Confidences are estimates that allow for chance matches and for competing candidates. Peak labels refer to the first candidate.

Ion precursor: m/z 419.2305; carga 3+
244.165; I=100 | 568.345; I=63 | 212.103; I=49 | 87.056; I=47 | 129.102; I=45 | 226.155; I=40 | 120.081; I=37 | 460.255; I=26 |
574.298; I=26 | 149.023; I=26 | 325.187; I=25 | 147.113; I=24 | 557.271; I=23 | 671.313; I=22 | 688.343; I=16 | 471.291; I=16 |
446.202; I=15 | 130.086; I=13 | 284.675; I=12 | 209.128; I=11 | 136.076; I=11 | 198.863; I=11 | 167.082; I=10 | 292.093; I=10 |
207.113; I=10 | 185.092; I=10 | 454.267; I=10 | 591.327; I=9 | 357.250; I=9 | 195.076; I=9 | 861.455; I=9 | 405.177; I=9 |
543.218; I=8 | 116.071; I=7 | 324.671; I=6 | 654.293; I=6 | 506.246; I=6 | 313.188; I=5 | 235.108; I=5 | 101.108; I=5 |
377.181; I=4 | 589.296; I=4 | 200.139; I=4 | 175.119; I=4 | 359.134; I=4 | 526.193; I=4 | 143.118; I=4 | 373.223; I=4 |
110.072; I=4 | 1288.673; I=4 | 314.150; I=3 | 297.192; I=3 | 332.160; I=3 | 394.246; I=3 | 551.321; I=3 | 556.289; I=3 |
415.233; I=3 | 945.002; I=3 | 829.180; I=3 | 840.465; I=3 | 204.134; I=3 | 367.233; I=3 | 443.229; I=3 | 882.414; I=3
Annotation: {"y1": 147.113, "y2": 244.165, "y3": 357.250, "y4": 471.291, "y5": 568.345, "y5^2": 284.675, "b2": 226.155, "b3": 313.188, "b4": 460.255, "b5": 574.298, "b6": 688.343, "y1-H2O": 129.102, "y1-NH3": 130.086, "y4-NH3": 454.267, "y5-NH3": 551.321, "b2-NH3": 209.128, "b4-NH3": 443.229, "b5-H2O": 556.289, "b5-NH3": 557.271, "b6-NH3": 671.313, "b8-NH3": 882.414, "a1": 101.108, "int. PS-H2O": 167.082, "int. PS": 185.092, "int. SF-CO": 207.113, "int. NP": 212.103, "int. SF": 235.108, "int. PSF-H2O": 314.150, "int. PNI": 325.187, "int. PSF": 332.160, "int. PSFN": 446.202, "imm N": 87.056, "imm F": 120.081}
Candidate sequences:
1. KPSFNNPNIPK: secure, 99%
Elemental formula: C57H90N16O16
Theoretical neutral mass: 1254.6721 Da
Mass error: -1.9 ppm
Backbone bonds with an ion: 9 of 10
Source protein: SmIrV1 protein (Q04702)
Organism: Schistosoma mansoni
Observed mass: 1254.670 Da

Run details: Taxonomy: Schistosoma mansoni. Conditions of this sample: material: esophageal fragment of adult worm; time: adult, 45 days after mouse infection. Protease for the digest: trypsin. The experiment used Q Exactive HF as its mass spectrometer.